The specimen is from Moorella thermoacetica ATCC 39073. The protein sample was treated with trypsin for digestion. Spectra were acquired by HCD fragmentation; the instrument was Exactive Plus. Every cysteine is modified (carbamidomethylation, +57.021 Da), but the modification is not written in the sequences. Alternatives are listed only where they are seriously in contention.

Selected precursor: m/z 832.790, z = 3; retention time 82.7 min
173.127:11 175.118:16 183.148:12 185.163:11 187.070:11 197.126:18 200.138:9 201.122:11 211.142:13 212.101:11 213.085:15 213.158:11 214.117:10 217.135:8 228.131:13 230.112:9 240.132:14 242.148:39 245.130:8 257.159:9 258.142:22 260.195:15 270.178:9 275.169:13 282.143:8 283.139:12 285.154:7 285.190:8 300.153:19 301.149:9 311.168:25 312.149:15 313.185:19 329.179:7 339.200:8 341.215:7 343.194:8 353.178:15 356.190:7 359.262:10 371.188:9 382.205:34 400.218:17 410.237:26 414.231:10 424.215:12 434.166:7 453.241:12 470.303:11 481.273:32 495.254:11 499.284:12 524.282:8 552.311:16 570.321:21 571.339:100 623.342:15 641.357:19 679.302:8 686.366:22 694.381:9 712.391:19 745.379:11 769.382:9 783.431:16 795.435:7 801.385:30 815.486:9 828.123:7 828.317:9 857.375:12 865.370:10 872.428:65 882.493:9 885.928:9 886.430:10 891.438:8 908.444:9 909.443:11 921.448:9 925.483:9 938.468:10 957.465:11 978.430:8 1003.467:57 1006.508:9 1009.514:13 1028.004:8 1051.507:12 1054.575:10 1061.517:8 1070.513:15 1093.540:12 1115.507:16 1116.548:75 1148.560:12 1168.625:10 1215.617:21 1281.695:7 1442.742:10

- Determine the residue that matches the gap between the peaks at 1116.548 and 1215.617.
  The separation is 99.069, consistent with valine (V) at residue mass 99.068.

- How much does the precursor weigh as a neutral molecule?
  2495.348 Da, obtained as 3 × (m/z − 1.00728).

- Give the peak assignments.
  260.195 (y2), 359.262 (y3), 571.339 (y5), 686.366 (y6), 801.385 (y7), 872.428 (y8), 1003.467 (y9), 1116.548 (y10), 1215.617 (y11), 1442.742 (y13), 242.148 (b3), 313.185 (b4), 400.218 (b5), 499.284 (b6), 570.321 (b7), 641.357 (b8), 712.391 (b9), 1054.575 (b12), 1168.625 (b13), 1281.695 (b14), 382.205 (b5-H2O), 481.273 (b6-H2O), 552.311 (b7-H2O), 623.342 (b8-H2O), 694.381 (b9-H2O), 795.435 (b10-H2O), 285.190 (a4), 185.163 (int LV-CO), 200.138 (int LN-CO), 212.101 (int TQ-H2O), 213.085 (int DP), 213.158 (int LV), 214.117 (int AAA), 217.135 (int LM-CO), 228.131 (int LN), 230.112 (int TQ), 240.132 (int VAS-H2O), 245.130 (int LM), 258.142 (int VAS), 283.139 (int ATQ-H2O), 301.149 (int ATQ), 329.179 (int AVAS), 341.215 (int LNL), 343.194 (int TQL), 356.190 (int QLN), 414.231 (int ATQL)

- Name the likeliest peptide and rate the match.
  AAVASVAAATQLNLVLMADDPDVLK
Confidence in the match: highly likely, 90%
Close rivals: none found
Likely also present: EGLAAAAAAGAETALIHIADAM[+15.9949]ADQK, 3+, precursor 832.75. Ions: 187.070 (b2), 275.169 (y2), 300.153 (b3), 371.188 (b4), 679.302 (y6), 865.370 (y8), 1115.507 (y10)